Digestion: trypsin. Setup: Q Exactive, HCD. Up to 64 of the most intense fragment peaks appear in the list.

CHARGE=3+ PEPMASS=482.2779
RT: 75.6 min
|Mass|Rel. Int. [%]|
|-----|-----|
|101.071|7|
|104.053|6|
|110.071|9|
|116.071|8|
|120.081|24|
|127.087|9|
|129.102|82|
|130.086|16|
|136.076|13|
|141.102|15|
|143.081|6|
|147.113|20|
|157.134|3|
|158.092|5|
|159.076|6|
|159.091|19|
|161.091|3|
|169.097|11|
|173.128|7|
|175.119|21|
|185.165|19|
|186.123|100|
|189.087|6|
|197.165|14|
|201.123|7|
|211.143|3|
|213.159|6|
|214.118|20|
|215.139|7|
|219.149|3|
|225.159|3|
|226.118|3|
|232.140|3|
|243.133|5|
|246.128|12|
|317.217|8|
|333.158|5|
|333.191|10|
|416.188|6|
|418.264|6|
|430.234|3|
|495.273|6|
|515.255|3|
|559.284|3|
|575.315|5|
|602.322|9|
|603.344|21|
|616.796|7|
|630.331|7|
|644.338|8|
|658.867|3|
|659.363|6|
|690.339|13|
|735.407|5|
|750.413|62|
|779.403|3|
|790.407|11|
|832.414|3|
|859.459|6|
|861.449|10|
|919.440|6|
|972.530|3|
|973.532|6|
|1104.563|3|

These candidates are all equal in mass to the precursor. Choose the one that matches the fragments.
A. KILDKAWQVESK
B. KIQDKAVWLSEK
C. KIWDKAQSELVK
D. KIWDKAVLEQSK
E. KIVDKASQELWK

E, KIVDKASQELWK. Matching the b and y ions to the spectrum gives 3 for A, 3 for B, 3 for C, 4 for D and 9 for E.

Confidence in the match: 0.99
Assigned peaks: immonium Q 101.071, y1-H2O 129.102, y1-NH3 130.086, y1 147.113, immonium W 159.091, b2-NH3 225.159, y2 333.191, y8 2+ 495.273, y4 575.315, y10 2+ 602.322, y11 2+ 658.867, y6 790.407, y7 861.449, y9 1104.563